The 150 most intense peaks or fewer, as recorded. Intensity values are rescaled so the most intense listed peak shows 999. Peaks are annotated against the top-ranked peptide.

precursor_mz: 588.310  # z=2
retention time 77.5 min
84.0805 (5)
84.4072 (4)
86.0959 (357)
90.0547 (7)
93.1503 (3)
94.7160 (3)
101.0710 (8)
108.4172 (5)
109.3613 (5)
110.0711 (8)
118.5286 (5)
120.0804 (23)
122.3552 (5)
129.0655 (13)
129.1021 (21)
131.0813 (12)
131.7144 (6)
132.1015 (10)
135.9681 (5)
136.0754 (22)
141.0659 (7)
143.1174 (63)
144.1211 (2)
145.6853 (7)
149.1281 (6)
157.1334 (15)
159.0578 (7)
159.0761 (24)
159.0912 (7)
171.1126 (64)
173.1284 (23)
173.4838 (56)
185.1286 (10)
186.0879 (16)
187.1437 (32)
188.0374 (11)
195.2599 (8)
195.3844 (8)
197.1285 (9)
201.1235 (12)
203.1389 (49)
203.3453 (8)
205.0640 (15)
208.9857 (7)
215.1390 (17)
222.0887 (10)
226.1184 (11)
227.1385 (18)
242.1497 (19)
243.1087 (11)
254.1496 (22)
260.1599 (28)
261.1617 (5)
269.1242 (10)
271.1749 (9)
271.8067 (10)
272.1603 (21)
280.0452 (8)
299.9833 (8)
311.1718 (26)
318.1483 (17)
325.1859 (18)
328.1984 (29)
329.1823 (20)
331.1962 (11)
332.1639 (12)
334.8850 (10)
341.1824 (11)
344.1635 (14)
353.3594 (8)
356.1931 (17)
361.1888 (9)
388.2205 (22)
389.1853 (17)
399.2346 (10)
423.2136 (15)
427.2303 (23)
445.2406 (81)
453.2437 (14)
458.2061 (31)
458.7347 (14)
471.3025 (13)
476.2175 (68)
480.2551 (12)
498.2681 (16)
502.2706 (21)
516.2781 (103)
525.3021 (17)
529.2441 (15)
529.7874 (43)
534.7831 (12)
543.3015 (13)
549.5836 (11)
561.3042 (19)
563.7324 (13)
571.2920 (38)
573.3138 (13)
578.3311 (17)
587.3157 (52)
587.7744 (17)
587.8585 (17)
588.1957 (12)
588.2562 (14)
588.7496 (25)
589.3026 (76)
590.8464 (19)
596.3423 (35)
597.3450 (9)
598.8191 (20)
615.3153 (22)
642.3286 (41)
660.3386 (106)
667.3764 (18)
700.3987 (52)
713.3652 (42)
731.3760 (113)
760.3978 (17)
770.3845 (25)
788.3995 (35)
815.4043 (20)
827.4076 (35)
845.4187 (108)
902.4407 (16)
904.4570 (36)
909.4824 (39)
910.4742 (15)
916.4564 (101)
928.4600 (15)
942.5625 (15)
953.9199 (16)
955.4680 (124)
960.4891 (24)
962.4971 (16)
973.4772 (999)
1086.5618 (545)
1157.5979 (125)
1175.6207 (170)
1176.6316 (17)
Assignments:
Imm-L/I	86.0959
y1	90.0547
int. AG-CO	101.0710
int. AG	129.0655
a2	131.0813
b2-H2O	141.0659
int. LG-CO	143.1174
int. LG-CO 13C	144.1211
b2	159.0761
int. LG	171.1126
y2-H2O	185.1286
int. AGG	186.0879
y2	203.1389
int. GM[Oxidation]	205.0640
y3-H2O	242.1497
int. GGAG	243.1087
b3-H2O	254.1496
y3	260.1599
y3 13C	261.1617
b3	272.1603
b4-H2O	311.1718
int. LGM[Oxidation]	318.1483
b4	329.1823
y4	331.1962
int. M[Oxidation]LA	332.1639
y5	388.2205
int. ALGM[Oxidation]	389.1853
y6	445.2406
b5-H2O	458.2061
b5	476.2175
y7	516.2781
b6-CH4SO	525.3021
b6-H2O	571.2920
b7-CH4SO	596.3423
b7-CH4SO 13C	597.3450
b7-H2O	642.3286
b7	660.3386
b8-CH4SO	667.3764
y9	700.3987
b8-H2O	713.3652
b8	731.3760
a9	760.3978
b9-H2O	770.3845
b9	788.3995
b10-H2O	827.4076
b10	845.4187
y11	904.4570
b12-CH4SO	909.4824
b11	916.4564
b12-H2O	955.4680
b12	973.4772
b13	1086.5618
Proposed peptides:
- SALGM[Oxidation]LAAGGAGLA - 0.99
Elemental formula: C49H86N14O17S | Protein: Cytochrome c1, heme protein, mitochondrial (CYC1, P08574) | Residues: 62-75 | Species: Homo sapiens | Stretches of unproven order: S1-A2, L6-A7

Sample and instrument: Sample origin: Homo sapiens. Recorded for this sample: run type: fraction series; strain: SK-N-MC expressing HLA-A*02:01; material: cells; health: Ewing sarcoma; treatment: untreated; extract: HLA class I peptides (bb7.2 immunoprecipitation); fraction: 8. The peptides went into the measurement without being digested by a protease. Instrument: Orbitrap Fusion.